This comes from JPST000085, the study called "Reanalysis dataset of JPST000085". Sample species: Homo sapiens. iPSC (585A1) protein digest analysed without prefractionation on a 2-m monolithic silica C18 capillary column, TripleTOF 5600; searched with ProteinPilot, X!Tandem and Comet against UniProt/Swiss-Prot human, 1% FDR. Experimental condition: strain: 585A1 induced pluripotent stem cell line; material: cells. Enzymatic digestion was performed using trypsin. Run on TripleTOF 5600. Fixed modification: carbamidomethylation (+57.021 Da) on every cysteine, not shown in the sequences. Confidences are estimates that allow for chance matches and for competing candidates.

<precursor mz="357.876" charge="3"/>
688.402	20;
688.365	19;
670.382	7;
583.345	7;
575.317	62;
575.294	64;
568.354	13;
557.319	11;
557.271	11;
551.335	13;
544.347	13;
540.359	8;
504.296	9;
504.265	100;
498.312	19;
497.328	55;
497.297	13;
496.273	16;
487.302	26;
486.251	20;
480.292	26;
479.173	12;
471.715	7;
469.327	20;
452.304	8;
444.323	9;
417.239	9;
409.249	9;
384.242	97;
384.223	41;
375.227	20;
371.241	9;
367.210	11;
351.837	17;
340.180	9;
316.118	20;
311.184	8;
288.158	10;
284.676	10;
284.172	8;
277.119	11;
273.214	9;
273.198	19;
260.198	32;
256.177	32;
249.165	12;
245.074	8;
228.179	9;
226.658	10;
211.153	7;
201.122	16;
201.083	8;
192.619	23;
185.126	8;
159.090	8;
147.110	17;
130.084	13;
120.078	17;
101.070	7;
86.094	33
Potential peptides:
1. RVQLAEDLK	99%
Modifications: none; Molecular formula: C46H82N14O15; Share of listed intensity explained: 56%; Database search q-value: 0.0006; Protein match: Dynamin-like GTPase OPA1, mitochondrial (OPA1, O60313); Location: 932-940; Residues whose order the peaks leave open: R1-V2, L8-K9
Fragment annotation: 260.20 -> y2 | 375.23 -> y3 | 504.27 -> y4 | 575.29 -> y5 | 288.16 -> y5(2+) | 256.18 -> b2 | 384.24 -> b3 | 192.62 -> b3(2+) | 497.33 -> b4 | 249.17 -> b4(2+) | 568.35 -> b5 | 284.68 -> b5(2+) | 130.08 -> y1-17 | 486.25 -> y4-18 | 670.38 -> y6-18 | 120.08 -> b2-17(2+) | 367.21 -> b3-17 | 480.29 -> b4-17 | 551.34 -> b5-17 | 228.18 -> a2 | 469.33 -> a4 | 540.36 -> a5 | 86.09 -> Imm-L/I | 101.07 -> Imm-Q